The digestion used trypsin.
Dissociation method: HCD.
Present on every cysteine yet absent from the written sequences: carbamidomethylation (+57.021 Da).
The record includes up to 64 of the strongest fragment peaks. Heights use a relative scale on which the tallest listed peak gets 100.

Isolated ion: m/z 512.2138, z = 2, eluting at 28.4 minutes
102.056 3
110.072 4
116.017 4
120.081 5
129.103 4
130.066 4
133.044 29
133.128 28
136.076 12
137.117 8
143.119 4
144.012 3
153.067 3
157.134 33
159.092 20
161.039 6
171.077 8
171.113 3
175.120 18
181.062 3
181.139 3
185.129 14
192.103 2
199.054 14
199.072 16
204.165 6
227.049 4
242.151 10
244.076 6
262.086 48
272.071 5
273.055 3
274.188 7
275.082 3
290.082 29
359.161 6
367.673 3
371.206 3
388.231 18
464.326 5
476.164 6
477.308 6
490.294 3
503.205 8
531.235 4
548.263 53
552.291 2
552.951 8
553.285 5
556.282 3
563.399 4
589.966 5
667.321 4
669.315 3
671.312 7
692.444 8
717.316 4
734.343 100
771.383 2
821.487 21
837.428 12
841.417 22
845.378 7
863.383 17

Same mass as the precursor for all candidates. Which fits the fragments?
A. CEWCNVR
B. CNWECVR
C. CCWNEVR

Option: A; peptide: CEWCNVR. Looking at matched b and y ions, we get 9 for A, 4 for B and 3 for C.

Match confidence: 99%
Assignments: {"175.120": "y1", "274.188": "y2", "388.231": "y3", "548.263": "y4", "734.343": "y5", "367.673": "y5^2+", "863.383": "y6", "290.082": "b2", "476.164": "b3", "371.206": "y3-NH3", "531.235": "y4-NH3", "717.316": "y5-NH3", "359.161": "y5-NH3^2+", "845.378": "y6-H2O", "272.071": "b2-H2O", "133.044": "a1", "262.086": "a2", "503.205": "precursor-H2O^2+", "275.082": "internal CN", "102.056": "E immonium", "159.092": "W immonium"}